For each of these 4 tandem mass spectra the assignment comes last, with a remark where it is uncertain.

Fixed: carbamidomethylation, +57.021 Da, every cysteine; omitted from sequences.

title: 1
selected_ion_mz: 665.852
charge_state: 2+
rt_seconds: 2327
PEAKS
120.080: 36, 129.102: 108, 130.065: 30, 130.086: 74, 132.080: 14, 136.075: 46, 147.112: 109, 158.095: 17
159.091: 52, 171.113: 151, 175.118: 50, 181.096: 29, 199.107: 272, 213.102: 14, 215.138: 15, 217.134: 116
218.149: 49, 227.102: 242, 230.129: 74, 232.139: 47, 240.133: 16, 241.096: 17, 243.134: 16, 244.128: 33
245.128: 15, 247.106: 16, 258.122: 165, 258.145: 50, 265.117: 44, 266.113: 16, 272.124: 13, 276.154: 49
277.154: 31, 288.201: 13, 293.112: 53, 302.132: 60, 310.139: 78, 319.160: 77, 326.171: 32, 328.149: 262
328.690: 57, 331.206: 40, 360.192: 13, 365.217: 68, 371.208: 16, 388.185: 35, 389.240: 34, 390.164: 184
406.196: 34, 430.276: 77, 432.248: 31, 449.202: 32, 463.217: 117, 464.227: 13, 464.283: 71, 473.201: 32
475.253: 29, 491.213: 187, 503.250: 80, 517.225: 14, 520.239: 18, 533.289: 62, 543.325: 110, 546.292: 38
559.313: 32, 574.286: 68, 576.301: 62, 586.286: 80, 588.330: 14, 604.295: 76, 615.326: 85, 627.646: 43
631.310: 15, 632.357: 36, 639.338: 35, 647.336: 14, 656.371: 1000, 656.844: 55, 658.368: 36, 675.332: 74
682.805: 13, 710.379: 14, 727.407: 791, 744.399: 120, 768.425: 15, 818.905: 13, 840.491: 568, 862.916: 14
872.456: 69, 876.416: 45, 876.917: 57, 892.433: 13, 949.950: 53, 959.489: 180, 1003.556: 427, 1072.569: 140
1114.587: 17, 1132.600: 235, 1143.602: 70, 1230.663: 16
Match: TPEYLAPEVVGR
Confidence: 99%
Other candidates: none
Monoisotopic mass: 1329.6929 Da; Matched intensity: 68%
Fragment ions: y1+ (175.118) | y2+ (232.139) | y3+ (331.206) | y4+ (430.276) | y5+ (559.313) | y6+ (656.371) | y6++ (328.690) | y7+ (727.407) | y8+ (840.491) | y9+ (1003.556) | y10+ (1132.600) | y11++ (615.326) | b2+ (199.107) | b3+ (328.149) | b4+ (491.213) | b5+ (604.295) | b6+ (675.332) | y6-NH3+ (639.338) | y7-NH3+ (710.379) | y10-H2O+ (1114.587) | b2-H2O+ (181.096) | b3-H2O+ (310.139) | b4-H2O+ (473.201) | b5-H2O+ (586.286) | a2+ (171.113) | a4+ (463.217) | a5+ (576.301) | a6+ (647.336) | precursor-H2O++ (656.844) | int PE (227.102) | int EY-CO (265.117) | int YL (277.154) | int EY (293.112) | int PEV (326.171) | int EYL-H2O (388.185) | int PEY (390.164) | int EYL (406.196) | int PEYL (503.250) | int PEYLA (574.286) | Imm-Y (136.075)

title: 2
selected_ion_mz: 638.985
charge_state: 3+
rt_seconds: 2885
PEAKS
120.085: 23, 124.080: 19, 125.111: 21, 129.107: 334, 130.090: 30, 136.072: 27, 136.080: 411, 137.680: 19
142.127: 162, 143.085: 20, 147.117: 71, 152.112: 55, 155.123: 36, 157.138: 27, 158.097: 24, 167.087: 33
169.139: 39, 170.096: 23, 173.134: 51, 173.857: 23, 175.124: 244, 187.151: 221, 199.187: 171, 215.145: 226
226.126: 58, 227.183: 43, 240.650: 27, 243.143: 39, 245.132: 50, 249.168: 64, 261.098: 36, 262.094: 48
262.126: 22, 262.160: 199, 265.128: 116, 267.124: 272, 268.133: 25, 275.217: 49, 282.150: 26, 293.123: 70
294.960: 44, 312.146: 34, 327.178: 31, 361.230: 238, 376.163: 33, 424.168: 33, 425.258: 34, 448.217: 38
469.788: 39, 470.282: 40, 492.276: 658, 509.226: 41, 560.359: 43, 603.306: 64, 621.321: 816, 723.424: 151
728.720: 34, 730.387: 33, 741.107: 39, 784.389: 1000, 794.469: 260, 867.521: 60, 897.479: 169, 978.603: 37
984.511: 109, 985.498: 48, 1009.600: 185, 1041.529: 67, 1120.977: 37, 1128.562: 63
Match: (+43.01)-RLTKNMSGSLYEMVSR
Confidence: 60%
Other candidates: RRPGGEGPQCEKTTDVK (5%); something else (35%)
Fragment ions (top candidate): -

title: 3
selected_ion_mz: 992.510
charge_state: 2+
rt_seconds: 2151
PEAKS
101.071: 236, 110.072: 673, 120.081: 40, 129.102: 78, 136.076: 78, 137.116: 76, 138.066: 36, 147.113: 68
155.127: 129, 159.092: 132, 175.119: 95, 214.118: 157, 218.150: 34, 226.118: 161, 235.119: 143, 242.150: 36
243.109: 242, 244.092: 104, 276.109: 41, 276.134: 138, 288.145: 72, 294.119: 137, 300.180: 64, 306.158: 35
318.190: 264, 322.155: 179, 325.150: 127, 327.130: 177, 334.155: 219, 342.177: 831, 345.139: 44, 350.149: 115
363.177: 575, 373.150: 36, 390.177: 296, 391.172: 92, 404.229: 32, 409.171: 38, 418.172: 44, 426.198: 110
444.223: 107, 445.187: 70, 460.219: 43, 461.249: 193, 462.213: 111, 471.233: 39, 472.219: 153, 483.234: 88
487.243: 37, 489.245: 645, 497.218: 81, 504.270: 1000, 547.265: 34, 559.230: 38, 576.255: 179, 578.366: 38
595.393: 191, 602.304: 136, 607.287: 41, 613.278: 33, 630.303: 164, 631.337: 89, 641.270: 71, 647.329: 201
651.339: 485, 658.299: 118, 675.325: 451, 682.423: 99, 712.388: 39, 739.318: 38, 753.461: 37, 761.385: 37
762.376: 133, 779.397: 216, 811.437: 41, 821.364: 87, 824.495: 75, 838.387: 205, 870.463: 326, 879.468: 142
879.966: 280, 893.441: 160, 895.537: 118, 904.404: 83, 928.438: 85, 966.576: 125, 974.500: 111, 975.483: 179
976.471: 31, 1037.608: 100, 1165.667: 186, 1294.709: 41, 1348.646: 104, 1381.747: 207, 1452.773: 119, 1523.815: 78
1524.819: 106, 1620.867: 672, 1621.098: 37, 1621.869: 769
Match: PQHPAASEGAAAAAASPPLLR selected as M+1
Confidence: 90%
Other candidates: none
Monoisotopic mass: 1982.0334 Da; Matched intensity: 36%
Fragment ions: y1+ (175.119) | y5+ (595.393) | y6+ (682.423) | y7+ (753.461) | y8+ (824.495) | y9+ (895.537) | y10+ (966.576) | y11+ (1037.608) | y13+ (1165.667) | y14+ (1294.709) | y15+ (1381.747) | y16+ (1452.773) | y17+ (1523.815) | y18+ (1620.867) | y19++ (879.468) | b2+ (226.118) | b3+ (363.177) | b6+ (602.304) | y5-NH3+ (578.366) | y19-H2O++ (870.463) | b14-NH3++ (607.287) | int AAA (214.118) | int HPA (306.158) | int ASEG (345.139) | Imm-Q (101.071) | Imm-H (110.072) | y19++ iso1 (879.966) | y17+ iso1 (1524.819) | y18+ iso1 (1621.869)

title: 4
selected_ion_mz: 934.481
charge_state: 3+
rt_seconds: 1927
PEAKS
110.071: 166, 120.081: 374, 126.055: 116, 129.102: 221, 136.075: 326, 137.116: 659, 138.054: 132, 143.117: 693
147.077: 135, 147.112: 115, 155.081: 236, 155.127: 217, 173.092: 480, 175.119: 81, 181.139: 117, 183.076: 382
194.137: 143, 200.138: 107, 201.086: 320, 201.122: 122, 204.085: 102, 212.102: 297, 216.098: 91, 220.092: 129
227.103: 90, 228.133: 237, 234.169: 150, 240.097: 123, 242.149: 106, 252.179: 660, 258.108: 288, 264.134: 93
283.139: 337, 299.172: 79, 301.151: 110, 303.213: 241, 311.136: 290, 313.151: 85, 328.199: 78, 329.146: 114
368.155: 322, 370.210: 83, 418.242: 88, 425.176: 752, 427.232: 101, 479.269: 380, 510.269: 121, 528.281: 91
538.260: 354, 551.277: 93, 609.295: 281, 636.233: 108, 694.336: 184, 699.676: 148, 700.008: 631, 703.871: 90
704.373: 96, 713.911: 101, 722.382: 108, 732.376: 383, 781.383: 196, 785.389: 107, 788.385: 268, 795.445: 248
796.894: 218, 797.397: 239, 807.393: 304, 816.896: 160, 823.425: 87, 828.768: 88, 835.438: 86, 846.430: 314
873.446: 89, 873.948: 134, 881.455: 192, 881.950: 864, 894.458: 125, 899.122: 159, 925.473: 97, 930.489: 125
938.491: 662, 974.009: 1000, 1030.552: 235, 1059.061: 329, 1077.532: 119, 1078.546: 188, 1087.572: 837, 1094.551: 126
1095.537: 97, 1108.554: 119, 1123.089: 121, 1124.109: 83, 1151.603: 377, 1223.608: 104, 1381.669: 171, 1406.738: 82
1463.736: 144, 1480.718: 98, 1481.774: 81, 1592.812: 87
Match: (+42.01)-TREAGAGGLAIAVEGPSKAEISFEDRK
Confidence: 90%
Other candidates: none
Monoisotopic mass: 2800.4355 Da; Matched intensity: 42%
Fragment ions: y1+ (147.112) | y2+ (303.213) | y3+ (418.242) | y6+ (781.383) | y7+ (894.458) | y9+ (1094.551) | y12+ (1406.738) | y12++ (703.871) | y13+ (1463.736) | y13++ (732.376) | y14++ (796.894) | y15++ (846.430) | y16++ (881.950) | y17++ (938.491) | y18++ (974.009) | y19++ (1030.552) | y20++ (1059.061) | y21++ (1087.572) | y22++ (1123.089) | y23++ (1151.603) | y1-H2O+ (129.102) | y14-NH3++ (788.385) | y16-NH3++ (873.446) | b2-NH3+ (283.139) | b19-NH3++ (881.455) | int GGL (228.133) | int EAG-H2O (240.097) | int GLA (242.149) | int EAG (258.108) | int AGGL (299.172) | int EAGA (329.146) | int GPSK (370.210) | Imm-F (120.081) | y12++ iso1 (704.373) | y14++ iso1 (797.397) | y16-NH3++ iso1 (873.948)

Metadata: The specimen is from Homo sapiens. For these spectra the fragmentation method was HCD.